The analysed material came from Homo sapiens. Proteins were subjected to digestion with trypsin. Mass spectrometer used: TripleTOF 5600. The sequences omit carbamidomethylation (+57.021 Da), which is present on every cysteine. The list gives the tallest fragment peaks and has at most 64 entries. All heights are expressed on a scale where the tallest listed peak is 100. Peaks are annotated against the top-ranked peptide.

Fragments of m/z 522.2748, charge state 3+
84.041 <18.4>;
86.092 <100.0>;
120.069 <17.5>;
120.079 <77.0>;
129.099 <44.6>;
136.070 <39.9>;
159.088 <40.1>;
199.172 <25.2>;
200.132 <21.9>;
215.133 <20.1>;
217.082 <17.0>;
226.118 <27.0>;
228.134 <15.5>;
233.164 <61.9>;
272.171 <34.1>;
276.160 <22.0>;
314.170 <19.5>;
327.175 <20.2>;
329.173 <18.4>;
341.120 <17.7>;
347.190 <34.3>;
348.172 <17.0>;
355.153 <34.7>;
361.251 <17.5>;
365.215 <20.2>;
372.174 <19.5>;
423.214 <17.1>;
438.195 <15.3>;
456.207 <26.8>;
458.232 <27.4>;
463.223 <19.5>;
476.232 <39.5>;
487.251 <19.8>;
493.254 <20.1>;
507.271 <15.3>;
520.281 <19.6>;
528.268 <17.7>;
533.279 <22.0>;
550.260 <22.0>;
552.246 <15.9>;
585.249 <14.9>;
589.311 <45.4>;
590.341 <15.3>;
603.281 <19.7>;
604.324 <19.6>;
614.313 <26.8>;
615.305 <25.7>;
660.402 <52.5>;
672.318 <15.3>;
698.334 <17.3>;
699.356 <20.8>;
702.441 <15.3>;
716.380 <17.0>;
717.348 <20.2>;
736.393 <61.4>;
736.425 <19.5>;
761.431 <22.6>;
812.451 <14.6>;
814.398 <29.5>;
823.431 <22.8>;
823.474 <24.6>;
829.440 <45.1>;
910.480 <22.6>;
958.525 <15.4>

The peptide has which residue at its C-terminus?
Glutamate [E].

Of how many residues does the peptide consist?
13 amino acid residues.

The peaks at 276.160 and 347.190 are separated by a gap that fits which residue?
A difference of 71.030 is observed; it matches alanine (A), residue mass 71.037.

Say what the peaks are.
- 276.160: y2
- 347.190: y3
- 476.232: y4
- 589.311: y5
- 736.393: y6
- 604.324: y10++
- 615.305: b5
- 829.440: b7
- 458.232: y4-H2O
- 698.334: b6-H2O
- 233.164: a2
- 314.170: int(LEA)
- 456.207: int(PQET)
- 120.079: immonium F

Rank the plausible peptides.
1. LFPQETLFLEAKE (0.99)